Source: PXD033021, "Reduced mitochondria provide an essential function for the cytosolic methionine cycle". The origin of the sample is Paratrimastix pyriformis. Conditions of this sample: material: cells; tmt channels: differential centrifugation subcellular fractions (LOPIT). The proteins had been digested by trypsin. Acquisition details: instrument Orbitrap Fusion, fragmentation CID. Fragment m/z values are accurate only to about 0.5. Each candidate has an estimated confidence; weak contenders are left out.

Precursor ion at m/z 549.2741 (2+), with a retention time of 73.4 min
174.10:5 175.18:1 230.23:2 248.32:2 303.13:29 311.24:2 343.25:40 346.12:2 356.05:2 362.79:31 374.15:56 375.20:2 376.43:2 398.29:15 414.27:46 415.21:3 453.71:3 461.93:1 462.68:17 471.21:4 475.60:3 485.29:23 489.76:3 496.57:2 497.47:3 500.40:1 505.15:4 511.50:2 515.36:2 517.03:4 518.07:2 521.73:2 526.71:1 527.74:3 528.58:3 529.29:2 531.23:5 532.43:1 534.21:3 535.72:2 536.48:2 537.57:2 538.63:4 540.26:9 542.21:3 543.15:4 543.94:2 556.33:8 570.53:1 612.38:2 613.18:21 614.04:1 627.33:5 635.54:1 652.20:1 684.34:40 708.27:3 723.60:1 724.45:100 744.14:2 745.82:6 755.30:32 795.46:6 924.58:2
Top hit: [+42.0106]-MEAPAAAAPAR
Confidence: 99%
PTMs: acetylation on the N-terminus
Theoretical neutral mass: 1096.5335 Da
Precursor error: +0.1 ppm
Matched intensity: 83%
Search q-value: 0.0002
From protein: 40S ribosomal protein S19-1 (PAPYR_9405, A0ABQ8UC38)
Position in protein: 1-11
Species: Paratrimastix pyriformis
Neutral mass: 1096.534 Da
Stretches of unproven order: P9-R11
Ion assignments: b1 = 174.10; b2 = 303.13; y3 = 343.25; y8++ = 362.79; b3 = 374.15; b3 iso1 = 375.20; y9++ = 398.29; y4 = 414.27; y4 iso1 = 415.21; y10++ = 462.68; b4 = 471.21; y5 = 485.29; prec-H2O++ = 540.26; b5 = 542.21; y6 = 556.33; b6 = 613.18; b6 iso1 = 614.04; y7 = 627.33; b7 = 684.34; y8 = 724.45; b8 = 755.30; y9 = 795.46